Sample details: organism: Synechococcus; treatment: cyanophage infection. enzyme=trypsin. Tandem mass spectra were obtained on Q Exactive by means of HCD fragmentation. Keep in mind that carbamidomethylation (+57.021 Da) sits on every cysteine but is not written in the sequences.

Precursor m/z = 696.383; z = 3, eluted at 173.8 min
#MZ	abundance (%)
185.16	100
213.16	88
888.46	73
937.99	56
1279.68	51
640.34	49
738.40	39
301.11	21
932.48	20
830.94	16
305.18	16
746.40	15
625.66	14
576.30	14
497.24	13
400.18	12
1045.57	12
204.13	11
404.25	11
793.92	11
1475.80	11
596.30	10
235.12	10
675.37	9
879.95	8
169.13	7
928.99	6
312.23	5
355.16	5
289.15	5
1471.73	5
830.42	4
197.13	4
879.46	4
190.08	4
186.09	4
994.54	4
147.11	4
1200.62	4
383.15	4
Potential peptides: {"VLVN[Deamidated]GQPVPHLWAVGDVTGK": "99%"}
Mods: deamidation on N4
Calculated monoisotopic mass: 2086.1211 Da
Explained intensity: 93%
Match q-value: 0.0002
Precursor neutral mass: 2086.127 Da
Order taken from the database: G5-Q6, P7-V8, P9-H10, G15-D16
Peak identities:
147.11: y1
204.13: y2
305.18: y3
404.25: y4
576.30: y6
675.37: y7
746.40: y8
932.48: y9
1045.57: y10
1279.68: y12
640.34: y12^2
1475.80: y14
738.40: y14^2
830.94: y16^2
888.46: y17^2
937.99: y18^2
625.66: y18^3
994.54: y19^2
213.16: b2
312.23: b3
793.92: y15-NH3^2
879.46: y17-H2O^2
879.95: y17-NH3^2
928.99: y18-H2O^2
185.16: a2
169.13: int. PV-CO
186.09: int. GQ
197.13: int. PV
235.12: int. PH
301.11: int. N[Deamidated]GQ
400.18: int. VN[Deamidated]GQ